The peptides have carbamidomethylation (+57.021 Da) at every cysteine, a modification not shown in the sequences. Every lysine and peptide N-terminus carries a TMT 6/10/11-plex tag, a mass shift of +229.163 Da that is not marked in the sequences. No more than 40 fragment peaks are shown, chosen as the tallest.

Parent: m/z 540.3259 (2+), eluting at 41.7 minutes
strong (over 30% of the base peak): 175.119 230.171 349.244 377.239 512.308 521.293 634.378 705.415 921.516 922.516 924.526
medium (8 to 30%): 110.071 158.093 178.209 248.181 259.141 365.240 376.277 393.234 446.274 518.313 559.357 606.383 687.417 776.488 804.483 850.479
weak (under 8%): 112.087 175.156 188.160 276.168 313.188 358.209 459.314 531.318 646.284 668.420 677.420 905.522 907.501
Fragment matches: 175.119 (y_1+ +R), 276.168 (y_2+ +T), 446.274 (y_4+ +AV), 559.357 (y_5+ +L), 687.417 (y_6+ +Q), 393.234 (b_1+ +Y), 521.293 (b_2+ +Q), 634.378 (b_3+ +L), 705.415 (b_4+ +A), 804.483 (b_5+ +V), 158.093 (y_1-NH3+), 259.141 (y_2-NH3+), 358.209 (y_3-NH3+), 365.240 (a_1+), 606.383 (a_3+), 677.420 (a_4+), 776.488 (a_5+), 531.318 (p-H2O++), 313.188 (internal QLA), 112.087 (imm. R-NH3), 230.171 (intact tag)
Candidate: YQLAVTR (prob. 99%)
Modifications: only the fixed ones | Theoretical neutral mass: 1078.6338 Da | Error: +3.2 ppm | Backbone bonds with an ion: 6 of 6 | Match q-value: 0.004 | Source protein: Amine oxidase (AOC3, A0ABI7X855) | Protein positions: 630-636 | Neutral mass: 1078.637 Da

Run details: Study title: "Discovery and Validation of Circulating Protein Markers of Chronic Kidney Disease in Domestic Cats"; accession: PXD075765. Organism of origin: Felis catus. The digestion used trypsin. The instrument used was Orbitrap Fusion Lumos.